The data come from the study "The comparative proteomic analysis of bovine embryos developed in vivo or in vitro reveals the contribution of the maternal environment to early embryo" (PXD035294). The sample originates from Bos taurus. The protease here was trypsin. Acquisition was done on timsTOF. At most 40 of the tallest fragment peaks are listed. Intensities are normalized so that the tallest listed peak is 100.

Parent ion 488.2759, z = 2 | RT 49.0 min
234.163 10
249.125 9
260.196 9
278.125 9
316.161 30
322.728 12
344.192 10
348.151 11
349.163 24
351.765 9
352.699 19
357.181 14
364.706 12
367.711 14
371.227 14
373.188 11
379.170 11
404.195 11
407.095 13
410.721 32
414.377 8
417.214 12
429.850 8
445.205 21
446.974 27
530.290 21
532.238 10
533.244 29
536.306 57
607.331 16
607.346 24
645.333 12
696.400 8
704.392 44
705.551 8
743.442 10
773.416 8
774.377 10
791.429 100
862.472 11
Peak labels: 260.196 is y2, 344.192 is y6-NH3++, 348.151 is AFE internal, 352.699 is y6++, 371.227 is y3-H2O, 445.205 is PAFE internal, 536.306 is y4, 607.346 is y5, 704.392 is y6, 773.416 is y7-H2O, 791.429 is y7
Ranked matches:
  ALSPAFELK - confident
Formula: C46H74N10O13 | Calculated mass: 974.5437 Da | Precursor error: -6.6 ppm | Share of listed intensity explained: 44% | Backbone bonds with an ion: 5 of 8 | Source protein: Nicastrin (NCSTN, F1MT12) | Stretches of unproven order: A1-L2, F6-E7, L8-K9